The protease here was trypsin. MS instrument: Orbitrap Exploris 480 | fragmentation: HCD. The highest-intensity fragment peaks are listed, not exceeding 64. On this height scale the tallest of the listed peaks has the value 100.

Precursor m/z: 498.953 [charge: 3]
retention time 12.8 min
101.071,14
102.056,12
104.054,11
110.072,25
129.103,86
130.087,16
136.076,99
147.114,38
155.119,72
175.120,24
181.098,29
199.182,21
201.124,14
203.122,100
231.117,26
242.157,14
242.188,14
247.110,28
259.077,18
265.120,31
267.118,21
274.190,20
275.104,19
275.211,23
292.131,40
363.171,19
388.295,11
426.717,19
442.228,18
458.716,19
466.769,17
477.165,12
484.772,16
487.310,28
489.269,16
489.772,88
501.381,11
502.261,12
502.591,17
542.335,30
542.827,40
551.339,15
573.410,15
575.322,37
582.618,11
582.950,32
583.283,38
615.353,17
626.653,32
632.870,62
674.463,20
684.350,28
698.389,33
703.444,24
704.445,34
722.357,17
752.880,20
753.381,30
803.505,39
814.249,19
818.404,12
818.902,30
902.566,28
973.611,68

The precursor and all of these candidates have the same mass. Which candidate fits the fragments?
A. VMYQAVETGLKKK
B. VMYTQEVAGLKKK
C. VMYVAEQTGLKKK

A, i.e. VMYQAVETGLKKK. The matched b and y ions number 12 for A, 7 for B and 8 for C.

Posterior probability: 0.98
Fragment ions: 101.071: Q immonium, 102.056: E immonium, 104.054: M immonium, 129.103: y1-H2O, 130.087: y1-NH3, 136.076: Y immonium, 147.114: y1, 203.122: a2, 231.117: b2, 275.211: y2, 363.171: int(YQA), 487.310: y9++, 542.335: y10-H2O++, 542.827: y10-NH3++, 551.339: y10++, 573.410: y5, 632.870: y11++, 674.463: y6, 698.389: y12++, 803.505: y7, 902.566: y8, 973.611: y9